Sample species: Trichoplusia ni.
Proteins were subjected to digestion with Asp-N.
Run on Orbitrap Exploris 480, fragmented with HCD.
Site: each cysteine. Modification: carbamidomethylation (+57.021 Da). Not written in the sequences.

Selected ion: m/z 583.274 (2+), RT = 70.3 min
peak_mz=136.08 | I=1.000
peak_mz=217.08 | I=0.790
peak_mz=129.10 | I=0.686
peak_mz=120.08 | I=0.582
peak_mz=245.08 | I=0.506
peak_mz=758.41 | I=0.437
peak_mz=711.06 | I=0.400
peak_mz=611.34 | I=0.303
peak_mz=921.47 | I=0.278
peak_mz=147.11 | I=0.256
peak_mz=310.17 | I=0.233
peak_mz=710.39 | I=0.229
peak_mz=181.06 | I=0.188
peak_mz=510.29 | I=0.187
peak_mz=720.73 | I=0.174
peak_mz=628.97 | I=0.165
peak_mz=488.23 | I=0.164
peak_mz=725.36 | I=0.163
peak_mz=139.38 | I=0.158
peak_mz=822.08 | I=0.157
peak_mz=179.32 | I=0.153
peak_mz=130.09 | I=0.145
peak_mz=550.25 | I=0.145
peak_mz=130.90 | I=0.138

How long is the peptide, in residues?
Peptide length = 9 residues.

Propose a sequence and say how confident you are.
DEYFTSIYK
Probability correct: 0.99

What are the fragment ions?
immonium F at 120.08 | y1-H2O at 129.10 | y1-NH3 at 130.09 | immonium Y at 136.08 | y1 at 147.11 | a2 at 217.08 | b2 at 245.08 | y2 at 310.17 | y4 at 510.29 | y5 at 611.34 | y6 at 758.41 | y7 at 921.47

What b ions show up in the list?
b2.

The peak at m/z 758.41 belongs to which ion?
What appears at m/z 758.41 is y6, namely the last 6 residues (FTSIYK), charge 1+.